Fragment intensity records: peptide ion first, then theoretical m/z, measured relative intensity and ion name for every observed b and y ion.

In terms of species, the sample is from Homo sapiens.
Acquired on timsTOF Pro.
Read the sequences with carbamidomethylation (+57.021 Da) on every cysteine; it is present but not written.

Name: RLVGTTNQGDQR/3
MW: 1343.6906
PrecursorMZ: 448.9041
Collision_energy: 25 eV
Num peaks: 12
238.117 490 y4++
270.192 48 b2
303.178 437 y2
369.261 893 b3
418.204 293 y3
426.282 346 b4
475.226 999 y4
527.330 456 b5
603.284 596 y5
628.378 235 b6
717.327 403 y6
742.421 269 b7

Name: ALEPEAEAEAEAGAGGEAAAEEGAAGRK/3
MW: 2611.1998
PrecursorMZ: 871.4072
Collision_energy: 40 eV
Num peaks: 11
559.331 939 y6
608.799 760 y13++
688.374 734 y7
736.858 563 y17++
817.416 478 y8
836.898 435 y19++
888.453 999 y9
901.419 282 y20++
936.938 222 y21++
1036.978 393 y23++
1150.025 658 y25++

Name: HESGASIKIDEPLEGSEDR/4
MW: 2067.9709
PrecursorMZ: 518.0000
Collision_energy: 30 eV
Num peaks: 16
290.146 570 y2
405.709 664 b8++
411.162 511 b4
419.188 523 y3
462.251 494 b9++
482.199 435 b5
506.221 388 y4
563.242 681 y5
569.231 699 b6
584.286 999 b11++
632.812 294 b12++
682.315 535 b7
692.285 928 y6
805.369 864 y7
810.410 558 b8
923.495 629 b9

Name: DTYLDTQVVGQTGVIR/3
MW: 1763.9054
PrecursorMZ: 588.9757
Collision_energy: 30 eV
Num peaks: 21
288.203 257 y2
365.714 359 y7++
380.145 145 b3
415.248 186 y8++
444.293 148 y4
493.229 166 b4
545.341 242 y5
579.336 153 y11++
608.256 153 b5
673.399 344 y6
693.391 255 y13++
709.304 163 b6
730.421 999 y7
825.446 89 y15++
829.489 204 y8
837.362 227 b7
928.557 117 y9
936.431 125 b8
1056.616 115 y10
1157.664 87 y11
1272.691 181 y12

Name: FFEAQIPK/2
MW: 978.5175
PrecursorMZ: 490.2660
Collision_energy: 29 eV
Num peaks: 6
244.166 999 y2
357.250 674 y3
556.345 465 y5
623.282 418 b5
685.388 662 y6
832.456 383 y7

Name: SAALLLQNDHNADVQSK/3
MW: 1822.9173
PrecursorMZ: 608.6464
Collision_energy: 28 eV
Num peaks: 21
230.114 494 b3
234.145 713 y2
343.198 696 b4
362.203 618 y3
456.282 202 b5
461.272 225 y4
564.257 528 y10++
569.366 533 b6
576.299 337 y5
628.287 690 y11++
647.336 264 y6
684.829 999 y12++
741.371 864 y13++
761.379 382 y7
797.913 410 y14++
833.431 477 y15++
868.950 550 y16++
898.438 219 y8
1013.465 253 y9
1127.508 168 y10
1255.566 404 y11